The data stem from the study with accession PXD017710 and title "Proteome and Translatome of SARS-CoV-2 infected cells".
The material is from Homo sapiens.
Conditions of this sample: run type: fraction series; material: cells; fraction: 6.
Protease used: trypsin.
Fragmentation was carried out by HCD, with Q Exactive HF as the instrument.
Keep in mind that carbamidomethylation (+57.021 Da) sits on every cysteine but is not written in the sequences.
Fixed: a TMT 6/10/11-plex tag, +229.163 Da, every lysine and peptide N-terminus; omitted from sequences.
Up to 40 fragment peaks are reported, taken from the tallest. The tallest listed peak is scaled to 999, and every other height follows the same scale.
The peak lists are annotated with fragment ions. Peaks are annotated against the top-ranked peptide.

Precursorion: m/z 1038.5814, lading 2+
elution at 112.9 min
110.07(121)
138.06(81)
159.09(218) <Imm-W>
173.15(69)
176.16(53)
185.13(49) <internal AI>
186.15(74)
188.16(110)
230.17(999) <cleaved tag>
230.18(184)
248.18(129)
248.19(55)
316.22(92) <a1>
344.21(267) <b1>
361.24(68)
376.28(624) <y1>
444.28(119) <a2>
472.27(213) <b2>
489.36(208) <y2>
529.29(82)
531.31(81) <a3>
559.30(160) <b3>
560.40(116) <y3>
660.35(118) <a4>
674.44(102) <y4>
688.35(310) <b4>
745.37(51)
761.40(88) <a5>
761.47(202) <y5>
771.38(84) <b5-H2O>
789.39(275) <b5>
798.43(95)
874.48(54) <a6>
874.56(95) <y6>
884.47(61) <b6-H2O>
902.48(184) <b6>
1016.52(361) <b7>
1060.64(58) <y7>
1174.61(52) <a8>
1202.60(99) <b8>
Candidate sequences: {"NQSETLNWLSNAIK": "secure, 99%"}
Elemental formula: C86[13C]8H152N22[15N]2O28
Monoisotopic mass: 2075.1417 Da
Bond coverage: 13 of 13
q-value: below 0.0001
From protein: Cytoskeleton-associated protein 5 (CKAP5, Q14008)
Organism: Homo sapiens
Order taken from the database: none